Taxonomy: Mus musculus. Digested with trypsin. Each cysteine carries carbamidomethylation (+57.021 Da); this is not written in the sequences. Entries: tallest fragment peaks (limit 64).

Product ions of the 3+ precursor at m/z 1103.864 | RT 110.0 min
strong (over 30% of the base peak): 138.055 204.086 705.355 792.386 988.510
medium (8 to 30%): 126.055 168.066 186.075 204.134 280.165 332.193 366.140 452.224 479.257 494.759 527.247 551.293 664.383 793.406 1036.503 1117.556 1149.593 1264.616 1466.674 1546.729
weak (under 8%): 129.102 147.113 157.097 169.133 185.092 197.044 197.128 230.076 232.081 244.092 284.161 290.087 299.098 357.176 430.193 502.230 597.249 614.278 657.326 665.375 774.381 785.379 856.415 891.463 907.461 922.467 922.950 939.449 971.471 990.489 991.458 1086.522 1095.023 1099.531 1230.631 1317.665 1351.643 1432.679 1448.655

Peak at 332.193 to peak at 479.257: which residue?
The gap is 147.064, which matches phenylalanine (F), residue mass 147.068.

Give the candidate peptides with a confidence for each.
GASHVVLENEIDSDPSLNDSLEPVSPEFQGK - 99%

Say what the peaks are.
129.102 y1-H2O, 147.113 y1, 157.097 internal PS-CO, 169.133 internal PV-CO, 185.092 internal PS, 197.128 internal PV, 204.134 y2, 230.076 internal ND, 244.092 internal EN, 284.161 internal PVS, 332.193 y3, 357.176 internal LEN, 430.193 internal SLND, 452.224 b5, 479.257 y4, 494.759 y9++, 502.230 internal PEFQ, 527.247 internal PSLND, 551.293 b6, 614.278 internal PSLNDS, 657.326 internal PVSPEF, 664.383 b7, 705.355 y6, 774.381 y7-H2O, 792.386 y7, 793.406 b8, 891.463 y8, 907.461 b9, 922.467 y17++, 939.449 b18++, 971.471 y9-NH3, 988.510 y9, 1036.503 b10, 1099.531 y10-H2O, 1117.556 y10, 1149.593 b11, 1230.631 y11, 1264.616 b12, 1317.665 y12, 1351.643 b13, 1432.679 y13, 1448.655 b14-H2O, 1466.674 b14, 1546.729 y14

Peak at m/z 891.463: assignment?
m/z 891.463 = y8; the last 8 residues (VSPEFQGK), charge 1+.

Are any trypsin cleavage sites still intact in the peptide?
Missed sites: 0.